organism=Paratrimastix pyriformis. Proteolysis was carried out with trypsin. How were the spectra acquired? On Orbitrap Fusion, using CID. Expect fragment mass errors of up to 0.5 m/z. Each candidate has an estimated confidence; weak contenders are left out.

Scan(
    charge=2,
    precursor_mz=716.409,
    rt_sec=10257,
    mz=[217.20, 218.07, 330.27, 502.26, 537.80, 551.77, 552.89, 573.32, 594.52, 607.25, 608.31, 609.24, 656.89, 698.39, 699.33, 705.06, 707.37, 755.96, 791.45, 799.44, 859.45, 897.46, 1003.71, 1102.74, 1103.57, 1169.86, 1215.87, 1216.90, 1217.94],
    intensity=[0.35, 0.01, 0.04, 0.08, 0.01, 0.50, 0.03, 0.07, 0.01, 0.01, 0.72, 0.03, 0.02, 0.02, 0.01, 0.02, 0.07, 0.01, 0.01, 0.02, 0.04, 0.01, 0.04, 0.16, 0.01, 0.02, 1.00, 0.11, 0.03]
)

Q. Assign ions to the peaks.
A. 217.20 y2 +PT, 330.27 y3 +I, 859.45 y8, 573.32 b3 +[+229.1629]-FPV, 799.44 b5 +PE, 1003.71 b7 +GF, 1102.74 b8 +V, 1215.87 b9 +I, 707.37 precursor-H2O 2+, 1103.57 b8 isotope, 1216.90 b9 isotope

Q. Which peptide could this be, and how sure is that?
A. [+229.1629]-FPVPEGFVIPT (confidence 99%)

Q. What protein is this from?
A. Phosphoenolpyruvate synthase (PAPYR_7372, A0ABQ8UFK7), residues 29 to 39.